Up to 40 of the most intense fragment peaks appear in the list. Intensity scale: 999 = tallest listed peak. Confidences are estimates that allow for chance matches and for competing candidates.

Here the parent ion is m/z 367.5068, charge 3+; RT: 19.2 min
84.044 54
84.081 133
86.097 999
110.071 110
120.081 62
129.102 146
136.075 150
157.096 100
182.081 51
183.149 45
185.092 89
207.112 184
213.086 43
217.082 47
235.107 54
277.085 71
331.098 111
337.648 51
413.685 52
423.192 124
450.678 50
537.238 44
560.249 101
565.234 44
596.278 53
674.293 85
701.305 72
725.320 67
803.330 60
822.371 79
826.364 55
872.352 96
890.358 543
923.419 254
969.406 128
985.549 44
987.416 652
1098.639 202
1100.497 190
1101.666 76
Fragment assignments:
- y3 +KEM(+15.99), 423.19
- y4 +H, 560.25
- y5 +N, 674.29
- y5 2+, 337.65
- y6 +E, 803.33
- y7 +S, 890.36
- y8 +P, 987.42
- y2-H2O, 277.09
- y7-CH4SO, 826.36
- y7-H2O, 872.35
- y8-CH4SO, 923.42
- y8-H2O, 969.41
- a2, 183.15
- prec, 1100.50
- int(PS-CO), 157.10
- int(PS), 185.09
- int(SE), 217.08
- int(PSENH), 565.23
- imm(E-H2O), 84.04
- imm(K-NH3), 84.08
- imm(L/I), 86.10
- imm(H), 110.07
First choice: LPSENHKEM(+15.99) 99%
Chemical formula: C45H73N13O17S; Error: +1.6 ppm; Intensity explained: 72%; Bonds covered: 6 of 8; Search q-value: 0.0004; Source protein: Mitochondrial import receptor subunit TOM34 (TOMM34, Q15785); Protein positions: 161-169; Measured neutral mass: 1099.499 Da

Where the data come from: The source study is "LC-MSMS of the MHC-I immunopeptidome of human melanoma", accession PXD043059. This one is from Homo sapiens. Sample conditions: extract: MHC class I immunoprecipitated peptides. The peptides were analyzed without enzymatic digestion. Mass spectrometer used: orbitrap.